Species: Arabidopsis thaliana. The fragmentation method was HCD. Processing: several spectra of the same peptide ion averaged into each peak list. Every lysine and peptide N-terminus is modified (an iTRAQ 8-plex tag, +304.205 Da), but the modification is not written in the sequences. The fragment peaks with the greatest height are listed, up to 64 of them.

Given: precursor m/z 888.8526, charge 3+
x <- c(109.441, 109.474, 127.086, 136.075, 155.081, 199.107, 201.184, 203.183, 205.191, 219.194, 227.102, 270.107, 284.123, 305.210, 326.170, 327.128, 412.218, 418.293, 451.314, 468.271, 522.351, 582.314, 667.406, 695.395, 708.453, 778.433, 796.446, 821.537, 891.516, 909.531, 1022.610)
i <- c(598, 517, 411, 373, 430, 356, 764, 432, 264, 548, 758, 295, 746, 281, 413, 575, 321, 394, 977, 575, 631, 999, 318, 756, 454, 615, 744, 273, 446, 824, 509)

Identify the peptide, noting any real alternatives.
YNITLLPGDGIGPEVISVAK
Reliability: confident, 99%

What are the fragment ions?
127.086 int PG-CO; 136.075 immonium Y; 155.081 int PG; 199.107 int PE-CO; 227.102 int PE; 270.107 int PGD; 284.123 int GPE; 305.210 tag ion; 326.170 int PEV; 327.128 int PGDG; 451.314 y1; 468.271 b1; 522.351 y2; 582.314 b2; 667.406 a3; 695.395 b3; 708.453 y4; 778.433 b4-H2O; 796.446 b4; 821.537 y5; 891.516 b5-H2O; 909.531 b5; 1022.610 b6

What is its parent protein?
3-isopropylmalate dehydrogenase 3, chloroplastic (IMDH3, Q9SA14), residues 44 to 63.

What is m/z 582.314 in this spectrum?
The m/z 582.314 peak is b2, meaning the first 2 residues (YN), charge 1+.

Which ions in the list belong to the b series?
b1, b2, b3, b4, b5 and b6.

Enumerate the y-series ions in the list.
y1, y2, y4 and y5.